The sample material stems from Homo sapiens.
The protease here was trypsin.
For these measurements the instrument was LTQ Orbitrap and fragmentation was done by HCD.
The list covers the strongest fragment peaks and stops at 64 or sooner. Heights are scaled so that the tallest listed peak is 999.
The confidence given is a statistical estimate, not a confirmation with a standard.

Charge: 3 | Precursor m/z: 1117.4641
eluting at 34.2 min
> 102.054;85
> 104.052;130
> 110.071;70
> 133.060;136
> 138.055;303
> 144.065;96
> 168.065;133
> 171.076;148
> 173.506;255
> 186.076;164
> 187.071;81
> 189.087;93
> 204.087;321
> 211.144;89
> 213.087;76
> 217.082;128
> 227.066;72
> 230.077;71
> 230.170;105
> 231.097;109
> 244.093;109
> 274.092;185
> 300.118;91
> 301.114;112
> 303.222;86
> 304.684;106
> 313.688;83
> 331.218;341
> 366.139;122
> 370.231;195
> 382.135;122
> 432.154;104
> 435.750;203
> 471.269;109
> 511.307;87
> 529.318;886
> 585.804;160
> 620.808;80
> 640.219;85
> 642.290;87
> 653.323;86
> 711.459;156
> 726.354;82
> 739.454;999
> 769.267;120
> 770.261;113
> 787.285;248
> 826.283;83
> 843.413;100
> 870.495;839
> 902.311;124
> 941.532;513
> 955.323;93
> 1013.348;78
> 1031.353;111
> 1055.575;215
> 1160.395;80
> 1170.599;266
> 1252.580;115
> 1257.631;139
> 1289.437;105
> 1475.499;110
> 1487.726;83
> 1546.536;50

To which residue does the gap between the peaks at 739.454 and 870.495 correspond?
Peak-to-peak difference 131.041; matches methionine (M), residue mass 131.040.

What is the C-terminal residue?
N, that is, asparagine.

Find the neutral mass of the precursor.
3349.370 Da, which is the difference m/z − 1.00728 multiplied by 3.

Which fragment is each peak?
* 133.060 = y1
* 787.285 = y7
* 902.311 = y8
* 1031.353 = y9
* 1160.395 = y10
* 1289.437 = y11
* 1475.499 = y13
* 1546.536 = y14
* 331.218 = b1
* 529.318 = b3
* 739.454 = b5
* 870.495 = b6
* 941.532 = b7
* 1055.575 = b8
* 1170.599 = b9
* 1257.631 = b10
* 1487.726 = b12
* 244.093 = y2-H2O
* 769.267 = y7-H2O
* 770.261 = y7-NH3
* 1013.348 = y9-H2O
* 511.307 = b3-H2O
* 303.222 = a1
* 711.459 = a5
* 171.076 = int. ST-H2O
* 187.071 = int. GE
* 189.087 = int. ST
* 211.144 = int. PL
* 213.087 = int. TE-H2O
* 217.082 = int. SE
* 230.077 = int. ND
* 231.097 = int. TE
* 301.114 = int. AND
* 382.135 = int. EDH
* 432.154 = int. MAND
* 642.290 = int. PLMAND
* 102.054 = immonium E
* 104.052 = immonium M
* 110.071 = immonium H
* 230.170 = tag ion

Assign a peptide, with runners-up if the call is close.
(+229.16)-TPTPLMANDSTETSEAGEEEEDHEGDSEN [confident]